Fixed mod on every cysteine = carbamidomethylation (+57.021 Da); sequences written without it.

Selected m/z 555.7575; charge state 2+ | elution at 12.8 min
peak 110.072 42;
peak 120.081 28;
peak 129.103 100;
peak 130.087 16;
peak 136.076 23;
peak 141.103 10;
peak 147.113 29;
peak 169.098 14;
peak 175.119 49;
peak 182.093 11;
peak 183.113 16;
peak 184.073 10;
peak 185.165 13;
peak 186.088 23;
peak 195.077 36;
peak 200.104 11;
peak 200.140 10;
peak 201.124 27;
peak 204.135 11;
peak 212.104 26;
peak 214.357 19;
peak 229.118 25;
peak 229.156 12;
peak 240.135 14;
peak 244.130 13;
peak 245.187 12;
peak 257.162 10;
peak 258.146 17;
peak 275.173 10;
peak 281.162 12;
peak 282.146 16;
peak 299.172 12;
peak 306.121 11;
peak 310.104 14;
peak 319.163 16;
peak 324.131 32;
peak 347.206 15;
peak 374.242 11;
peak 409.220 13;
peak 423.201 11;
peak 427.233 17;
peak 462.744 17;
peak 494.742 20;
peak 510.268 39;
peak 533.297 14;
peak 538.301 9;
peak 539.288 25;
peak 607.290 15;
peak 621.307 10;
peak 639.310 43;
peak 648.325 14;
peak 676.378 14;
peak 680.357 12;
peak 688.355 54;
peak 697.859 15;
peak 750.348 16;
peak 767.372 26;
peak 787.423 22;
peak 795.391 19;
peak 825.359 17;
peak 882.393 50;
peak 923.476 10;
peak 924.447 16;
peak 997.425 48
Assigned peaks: 175.119 [y1+] | 347.206 [y3+] | 510.268 [y4+] | 639.310 [y5+] | 767.372 [y6+] | 882.393 [y7+] | 997.425 [y8+] | 229.118 [b2+] | 621.307 [y5-H2O+] | 750.348 [y6-NH3+] | 201.124 [a2+] | 136.076 [imm(Y)]
Proposed sequence: LDDQEYATR - near certain, 99%
Modifications: none
Calculated monoisotopic mass: 1109.4989 Da
Explained intensity: 28%
Bond coverage: 7 of 8
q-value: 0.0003
Protein: Collagen alpha-6(VI) chain isoform X1 (LOC100535278, A0AC58H351)
Neutral mass: 1109.500 Da

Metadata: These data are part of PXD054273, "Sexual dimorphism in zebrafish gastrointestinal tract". The sample was taken from Danio rerio. The enzyme used for digestion was trypsin. Spectra were acquired by HCD fragmentation; the instrument was Q Exactive HF.